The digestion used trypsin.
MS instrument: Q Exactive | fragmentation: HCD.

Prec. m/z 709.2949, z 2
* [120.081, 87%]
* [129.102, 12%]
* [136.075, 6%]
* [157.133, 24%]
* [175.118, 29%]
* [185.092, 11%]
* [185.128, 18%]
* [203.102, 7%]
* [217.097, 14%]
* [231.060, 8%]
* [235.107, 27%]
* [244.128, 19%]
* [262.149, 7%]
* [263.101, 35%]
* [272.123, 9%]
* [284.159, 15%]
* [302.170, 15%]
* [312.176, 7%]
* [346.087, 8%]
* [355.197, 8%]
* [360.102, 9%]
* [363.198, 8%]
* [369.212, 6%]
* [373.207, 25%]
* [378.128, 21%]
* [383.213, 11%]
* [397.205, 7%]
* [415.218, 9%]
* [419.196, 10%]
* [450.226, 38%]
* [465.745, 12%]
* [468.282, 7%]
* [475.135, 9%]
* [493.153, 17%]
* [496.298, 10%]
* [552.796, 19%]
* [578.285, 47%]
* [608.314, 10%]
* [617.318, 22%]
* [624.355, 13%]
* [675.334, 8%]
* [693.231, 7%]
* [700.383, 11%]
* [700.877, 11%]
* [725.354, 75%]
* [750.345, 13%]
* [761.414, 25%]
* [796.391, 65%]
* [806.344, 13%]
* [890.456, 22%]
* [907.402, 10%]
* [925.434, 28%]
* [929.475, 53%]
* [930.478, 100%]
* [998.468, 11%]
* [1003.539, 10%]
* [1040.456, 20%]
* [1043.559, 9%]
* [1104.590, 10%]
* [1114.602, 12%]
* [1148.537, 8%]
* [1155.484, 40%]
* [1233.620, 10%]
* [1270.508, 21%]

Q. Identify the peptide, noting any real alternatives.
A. FDDDEAFQSTSR [0.99]

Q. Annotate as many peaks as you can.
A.
* 120.081 = Imm-F
* 725.354 = y6
* 796.391 = y7
* 578.285 = y5
* 1155.484 = y10
* 450.226 = y4
* 263.101 = b2
* 175.118 = y1
* 925.434 = y8
* 235.107 = a2
* 1270.508 = y11
* 378.128 = b3
* 1040.456 = y9
* 493.153 = b4
* 360.102 = int DDE
* 231.060 = int DD
* 363.198 = y3
* 346.087 = int DDD
* 262.149 = y2
* 693.231 = b6

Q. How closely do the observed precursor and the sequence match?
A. We calculate m/z 709.2970, so the error is -2.9 ppm.

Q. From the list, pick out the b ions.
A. b2, b3, b4 and b6.

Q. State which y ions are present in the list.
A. y1, y2, y3, y4, y5, y6, y7, y8, y9, y10 and y11.